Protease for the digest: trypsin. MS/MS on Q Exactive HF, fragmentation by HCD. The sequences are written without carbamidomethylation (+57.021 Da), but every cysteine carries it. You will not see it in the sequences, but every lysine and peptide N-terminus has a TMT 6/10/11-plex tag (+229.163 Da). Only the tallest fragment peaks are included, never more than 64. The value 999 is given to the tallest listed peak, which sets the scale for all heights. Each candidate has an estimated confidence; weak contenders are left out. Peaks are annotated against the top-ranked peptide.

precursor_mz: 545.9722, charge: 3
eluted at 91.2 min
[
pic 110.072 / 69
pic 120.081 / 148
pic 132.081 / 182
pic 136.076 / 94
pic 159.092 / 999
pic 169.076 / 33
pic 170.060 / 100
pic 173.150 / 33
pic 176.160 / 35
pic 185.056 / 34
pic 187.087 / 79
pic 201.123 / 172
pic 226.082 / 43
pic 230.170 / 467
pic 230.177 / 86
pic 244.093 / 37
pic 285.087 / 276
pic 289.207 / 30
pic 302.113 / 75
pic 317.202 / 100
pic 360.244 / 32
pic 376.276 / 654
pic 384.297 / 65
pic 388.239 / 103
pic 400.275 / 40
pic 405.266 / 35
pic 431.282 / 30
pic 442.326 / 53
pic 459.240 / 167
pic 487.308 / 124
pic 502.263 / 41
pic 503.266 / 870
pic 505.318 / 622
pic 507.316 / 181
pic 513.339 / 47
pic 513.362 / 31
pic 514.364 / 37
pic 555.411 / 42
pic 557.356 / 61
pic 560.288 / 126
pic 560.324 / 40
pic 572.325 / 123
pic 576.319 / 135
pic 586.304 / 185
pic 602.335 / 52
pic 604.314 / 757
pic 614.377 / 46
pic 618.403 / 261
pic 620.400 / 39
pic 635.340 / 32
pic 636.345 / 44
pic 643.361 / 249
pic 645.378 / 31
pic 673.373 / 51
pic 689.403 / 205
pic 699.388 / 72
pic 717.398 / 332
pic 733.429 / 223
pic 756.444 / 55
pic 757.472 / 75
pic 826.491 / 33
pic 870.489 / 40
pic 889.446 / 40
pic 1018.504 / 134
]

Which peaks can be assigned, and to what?
- y1, 376.276
- y2, 505.318
- y3, 618.403
- y4, 733.429
- b1, 317.202
- b2, 388.239
- b3, 503.266
- b4, 604.314
- b5, 717.398
- b7, 1018.504
- y2-18, 487.308
- b4-18, 586.304
- b5-18, 699.388
- a1, 289.207
- a2, 360.244
- a4, 576.319
- a5, 689.403
- internal WD, 302.113
- imm(W), 159.092
- cleaved tag, 230.170

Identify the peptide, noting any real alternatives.
* SADTLWDIQ[Deamidated]K, 99%